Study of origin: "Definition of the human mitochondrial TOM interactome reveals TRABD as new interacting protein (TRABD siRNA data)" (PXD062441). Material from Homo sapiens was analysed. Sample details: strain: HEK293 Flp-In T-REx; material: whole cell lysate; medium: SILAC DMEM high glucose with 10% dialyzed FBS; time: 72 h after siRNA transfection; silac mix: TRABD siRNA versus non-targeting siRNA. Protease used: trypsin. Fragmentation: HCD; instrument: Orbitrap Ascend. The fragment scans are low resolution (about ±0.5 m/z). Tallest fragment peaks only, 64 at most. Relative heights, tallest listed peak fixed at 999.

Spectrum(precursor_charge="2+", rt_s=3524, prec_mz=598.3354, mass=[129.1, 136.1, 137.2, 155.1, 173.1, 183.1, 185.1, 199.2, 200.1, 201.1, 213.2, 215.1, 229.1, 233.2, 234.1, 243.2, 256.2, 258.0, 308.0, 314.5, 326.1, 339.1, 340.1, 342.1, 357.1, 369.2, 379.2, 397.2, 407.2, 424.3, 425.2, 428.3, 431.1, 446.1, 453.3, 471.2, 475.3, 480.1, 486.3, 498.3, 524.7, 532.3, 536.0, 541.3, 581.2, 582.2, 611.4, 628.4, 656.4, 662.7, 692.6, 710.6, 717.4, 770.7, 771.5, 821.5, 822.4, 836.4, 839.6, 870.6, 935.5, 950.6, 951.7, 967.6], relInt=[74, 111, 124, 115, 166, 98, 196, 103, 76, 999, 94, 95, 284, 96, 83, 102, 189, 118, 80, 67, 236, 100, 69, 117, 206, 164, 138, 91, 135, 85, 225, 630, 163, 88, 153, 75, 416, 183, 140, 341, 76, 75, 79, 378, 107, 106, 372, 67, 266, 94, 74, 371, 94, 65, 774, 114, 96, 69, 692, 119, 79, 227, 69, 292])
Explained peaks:
- 155.1: y1
- 256.2: y2
- 369.2: y3
- 498.3: y4
- 611.4: y5
- 710.6: y6
- 839.6: y7
- 967.6: y8
- 229.1: b2
- 357.1: b3
- 486.3: b4
- 137.2: y1-H2O
- 692.6: y6-H2O
- 821.5: y7-H2O
- 475.3: y8-H2O²⁺
- 339.1: b3-H2O
- 201.1: a2
Call: DLQEVIELTK[Label:13C(6)15N(2)]
Certainty: confident
Mods: a heavy SILAC label on K10; Chemical formula: C46[13C]6H90N10[15N]2O19; Calculated mass: 1194.6587 Da; Intensity explained: 42%; Cleavages seen: 8 of 9; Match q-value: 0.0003; Species: Homo sapiens; Order not shown by the fragments: D1-L2